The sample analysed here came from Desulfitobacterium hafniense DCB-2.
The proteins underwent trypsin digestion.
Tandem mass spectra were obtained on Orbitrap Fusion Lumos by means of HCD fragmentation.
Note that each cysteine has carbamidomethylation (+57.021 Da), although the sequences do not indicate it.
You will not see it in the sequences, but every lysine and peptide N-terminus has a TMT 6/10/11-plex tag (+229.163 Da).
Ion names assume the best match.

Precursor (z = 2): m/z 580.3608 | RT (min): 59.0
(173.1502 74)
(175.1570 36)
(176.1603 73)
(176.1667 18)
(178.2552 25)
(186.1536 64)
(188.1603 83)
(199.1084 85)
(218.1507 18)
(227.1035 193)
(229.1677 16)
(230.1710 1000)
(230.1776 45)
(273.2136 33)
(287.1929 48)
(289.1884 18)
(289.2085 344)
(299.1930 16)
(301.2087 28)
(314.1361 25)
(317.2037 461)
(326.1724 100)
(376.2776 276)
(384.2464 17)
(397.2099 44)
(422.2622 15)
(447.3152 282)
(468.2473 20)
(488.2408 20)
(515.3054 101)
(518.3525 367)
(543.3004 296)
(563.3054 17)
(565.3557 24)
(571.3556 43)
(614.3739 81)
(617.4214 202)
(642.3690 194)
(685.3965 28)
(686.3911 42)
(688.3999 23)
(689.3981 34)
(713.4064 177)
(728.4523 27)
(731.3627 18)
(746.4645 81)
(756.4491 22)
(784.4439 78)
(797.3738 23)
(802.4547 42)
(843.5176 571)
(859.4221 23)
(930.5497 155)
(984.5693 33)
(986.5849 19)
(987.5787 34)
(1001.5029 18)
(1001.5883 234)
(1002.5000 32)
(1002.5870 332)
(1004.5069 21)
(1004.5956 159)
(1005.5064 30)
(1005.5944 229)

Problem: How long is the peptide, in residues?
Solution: It contains 7 residues.

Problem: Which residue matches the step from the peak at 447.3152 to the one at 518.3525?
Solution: Observed 71.0373, residue mass 71.0371, matched to alanine (A).

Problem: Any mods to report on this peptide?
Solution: None.

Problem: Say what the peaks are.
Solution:
199.1084	int(PE-CO)
227.1035	int(PE)
230.1710	whole tag
289.2085	a1
317.2037	b1
326.1724	int(PEV)
376.2776	y1
397.2099	int(PEVA)
422.2622	y6^2
447.3152	y2
468.2473	int(PEVAA)
515.3054	a3
518.3525	y3
543.3004	b3
571.3556	p-H2O^2
614.3739	a4
617.4214	y4
642.3690	b4
713.4064	b5
728.4523	y5-H2O
746.4645	y5
756.4491	a6
784.4439	b6
843.5176	y6

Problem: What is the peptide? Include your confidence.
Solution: SPEVAAK - 0.99

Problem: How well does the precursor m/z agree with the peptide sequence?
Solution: Calc. m/z 580.3580, error +4.8 ppm.